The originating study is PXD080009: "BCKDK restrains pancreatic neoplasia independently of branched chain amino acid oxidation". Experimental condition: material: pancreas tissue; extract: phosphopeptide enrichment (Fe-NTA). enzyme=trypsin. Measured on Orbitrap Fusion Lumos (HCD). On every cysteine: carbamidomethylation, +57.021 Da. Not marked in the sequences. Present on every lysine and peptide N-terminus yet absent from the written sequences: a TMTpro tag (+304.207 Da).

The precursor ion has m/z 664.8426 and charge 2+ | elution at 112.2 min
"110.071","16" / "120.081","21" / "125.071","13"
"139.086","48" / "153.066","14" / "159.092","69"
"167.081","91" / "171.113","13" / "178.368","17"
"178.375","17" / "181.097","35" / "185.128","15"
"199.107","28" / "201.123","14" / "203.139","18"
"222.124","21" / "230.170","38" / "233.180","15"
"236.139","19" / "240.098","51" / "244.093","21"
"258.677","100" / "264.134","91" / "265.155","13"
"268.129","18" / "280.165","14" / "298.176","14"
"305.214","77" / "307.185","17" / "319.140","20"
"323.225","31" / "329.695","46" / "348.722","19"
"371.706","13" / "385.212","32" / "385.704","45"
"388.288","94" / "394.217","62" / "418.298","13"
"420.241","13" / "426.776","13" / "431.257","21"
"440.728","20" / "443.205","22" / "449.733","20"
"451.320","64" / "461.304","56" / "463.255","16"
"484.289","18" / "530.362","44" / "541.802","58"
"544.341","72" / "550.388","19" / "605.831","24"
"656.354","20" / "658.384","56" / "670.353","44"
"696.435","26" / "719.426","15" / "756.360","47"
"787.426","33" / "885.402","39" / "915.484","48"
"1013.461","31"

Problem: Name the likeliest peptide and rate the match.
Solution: GS[Phospho]LNEQIAL (99%)

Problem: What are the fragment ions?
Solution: {"185.128": "y2-H2O+", "203.139": "y2+", "305.214": "tag ion", "431.257": "b2-H3PO4+", "544.341": "b3-H3PO4+", "658.384": "b4-H3PO4+", "670.353": "y6-NH3+", "756.360": "b4+", "787.426": "b5-H3PO4+", "885.402": "b5+", "915.484": "b6-H3PO4+", "1013.461": "b6+"}

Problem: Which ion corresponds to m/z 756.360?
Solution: Peak at m/z 756.360, assigned b4+: the first 4 residues (GSLN), charge 1+.